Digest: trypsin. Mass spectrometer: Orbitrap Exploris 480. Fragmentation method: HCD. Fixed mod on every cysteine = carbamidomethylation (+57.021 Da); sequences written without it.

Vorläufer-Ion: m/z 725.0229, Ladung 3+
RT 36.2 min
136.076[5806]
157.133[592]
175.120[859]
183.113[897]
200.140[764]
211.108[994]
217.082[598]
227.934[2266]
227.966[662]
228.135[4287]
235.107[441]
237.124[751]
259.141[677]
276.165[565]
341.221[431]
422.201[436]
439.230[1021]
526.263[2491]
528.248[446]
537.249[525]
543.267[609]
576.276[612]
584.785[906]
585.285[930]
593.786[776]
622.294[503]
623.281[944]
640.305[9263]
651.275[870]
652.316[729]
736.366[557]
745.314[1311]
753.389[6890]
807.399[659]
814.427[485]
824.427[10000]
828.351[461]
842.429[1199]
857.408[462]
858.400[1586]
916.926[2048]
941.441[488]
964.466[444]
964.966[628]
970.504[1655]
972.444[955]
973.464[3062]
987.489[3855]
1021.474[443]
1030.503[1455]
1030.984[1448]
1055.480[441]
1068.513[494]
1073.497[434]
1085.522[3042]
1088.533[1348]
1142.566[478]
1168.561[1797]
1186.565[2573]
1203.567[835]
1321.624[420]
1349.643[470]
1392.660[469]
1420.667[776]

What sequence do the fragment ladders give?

The neutral mass calculated from the precursor m/z 725.0229 and charge 3+ is 2172.047 Da.

y series, C-terminal end first, starting from the mass of water plus a proton (19.018):
y1 175.120: +156.102 = R
y2 276.165: +101.045 = T
y3 439.230: +163.065 = Y
y4 526.263: +87.033 = S
y5 640.305: +114.042 = N
y6 753.389: +113.084 = L/I
y7 824.427: +71.038 = A
y8 987.489: +163.062 = Y
y9 1088.533: +101.044 = T
y10 1203.567: +115.034 = D
Step from the last y ion to MH+: 969.49 = an unassigned stretch

b series (read from the N-terminus; start 1.007, a proton):
b2 228.135: +227.128 = a gap that could be A + R, or L/I + N, or Q + V
b3 341.221: +113.086 = L/I
b ion 842.429: +501.208 = an unassigned stretch
b ion 970.504: +128.075 = Q
b ion 1085.522: +115.018 = D
b ion 1186.565: +101.043 = T
b ion 1349.643: +163.078 = Y
b ion 1420.667: +71.024 = A

These singly charged ions give only part of the sequence: <227.128>L<501.208>QDTYALNSYTR. L = Leu or Ile.

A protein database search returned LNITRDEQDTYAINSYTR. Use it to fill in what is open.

The gap of 227.128 is LN, calculated 227.127.
The gap of 501.208 is TRDE, calculated 501.218.
Its calculated mass is 2172.045 Da, and the precursor gives 2172.047.

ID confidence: 99%
Fragment annotation:
m/z 175.120: y1
m/z 276.165: y2
m/z 439.230: y3
m/z 526.263: y4
m/z 640.305: y5
m/z 753.389: y6
m/z 824.427: y7
m/z 987.489: y8
m/z 1088.533: y9
m/z 1203.567: y10
m/z 916.926: y15^2+
m/z 973.464: y16^2+
m/z 1030.503: y17^2+
m/z 228.135: b2
m/z 341.221: b3
m/z 842.429: b7
m/z 970.504: b8
m/z 1085.522: b9
m/z 543.267: b9^2+
m/z 1186.565: b10
m/z 593.786: b10^2+
m/z 1349.643: b11
m/z 1420.667: b12
m/z 259.141: y2-17
m/z 422.201: y3-17
m/z 622.294: y5-18
m/z 623.281: y5-17
m/z 736.366: y6-17
m/z 807.399: y7-17
m/z 857.408: y14-18^2+
m/z 964.466: y16-18^2+
m/z 964.966: y16-17^2+
m/z 1021.474: y17-18^2+
m/z 211.108: b2-17
m/z 1068.513: b9-17
m/z 1168.561: b10-18
m/z 584.785: b10-18^2+
m/z 585.285: b10-17^2+
m/z 200.140: a2
m/z 217.082: int(DT)
m/z 235.107: int(YA)
m/z 136.076: Imm-Y